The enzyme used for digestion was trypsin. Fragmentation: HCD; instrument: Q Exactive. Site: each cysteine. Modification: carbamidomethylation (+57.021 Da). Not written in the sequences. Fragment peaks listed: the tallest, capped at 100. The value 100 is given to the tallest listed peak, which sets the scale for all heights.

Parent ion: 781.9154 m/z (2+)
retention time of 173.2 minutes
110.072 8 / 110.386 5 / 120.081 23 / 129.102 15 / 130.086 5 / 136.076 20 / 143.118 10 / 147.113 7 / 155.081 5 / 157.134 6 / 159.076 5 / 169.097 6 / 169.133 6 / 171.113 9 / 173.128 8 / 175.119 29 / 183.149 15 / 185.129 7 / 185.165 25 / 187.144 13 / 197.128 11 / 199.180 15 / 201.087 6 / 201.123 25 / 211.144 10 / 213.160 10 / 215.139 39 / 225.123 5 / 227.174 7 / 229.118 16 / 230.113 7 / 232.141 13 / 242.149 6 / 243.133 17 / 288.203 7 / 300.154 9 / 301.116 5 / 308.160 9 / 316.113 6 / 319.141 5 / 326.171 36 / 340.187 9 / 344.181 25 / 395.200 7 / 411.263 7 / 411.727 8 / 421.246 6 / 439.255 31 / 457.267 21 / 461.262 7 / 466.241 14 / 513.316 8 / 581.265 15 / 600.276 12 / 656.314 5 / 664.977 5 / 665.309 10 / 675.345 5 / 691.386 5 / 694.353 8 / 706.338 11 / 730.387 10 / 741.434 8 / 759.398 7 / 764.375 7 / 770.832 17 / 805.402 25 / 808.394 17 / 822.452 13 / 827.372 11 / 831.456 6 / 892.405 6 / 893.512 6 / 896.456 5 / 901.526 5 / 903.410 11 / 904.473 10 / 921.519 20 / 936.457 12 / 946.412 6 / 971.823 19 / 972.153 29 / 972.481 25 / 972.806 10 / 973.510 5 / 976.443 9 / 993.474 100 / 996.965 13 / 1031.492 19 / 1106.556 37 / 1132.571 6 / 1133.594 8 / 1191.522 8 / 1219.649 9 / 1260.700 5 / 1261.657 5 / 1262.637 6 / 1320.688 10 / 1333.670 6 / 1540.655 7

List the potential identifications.
EITLLGQNIDAYGR 99%

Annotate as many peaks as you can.
- Y immonium, 136.076
- y1, 175.119
- a2, 215.139
- b2-H2O, 225.123
- y2, 232.141
- b2, 243.133
- int IDA, 300.154
- b3-H2O, 326.171
- b3, 344.181
- y3, 395.200
- b4-H2O, 439.255
- b4, 457.267
- y4, 466.241
- y5, 581.265
- y6, 694.353
- y7, 808.394
- y8, 936.457
- y9-NH3, 976.443
- y9, 993.474
- y10, 1106.556
- y11, 1219.649
- y12, 1320.688

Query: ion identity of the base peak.
The ion y9 gives the peak at m/z 993.474; it corresponds to the last 9 residues (GQNIDAYGR), charge 1+.

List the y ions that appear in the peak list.
y1, y2, y3, y4, y5, y6, y7, y8, y9, y10, y11 and y12.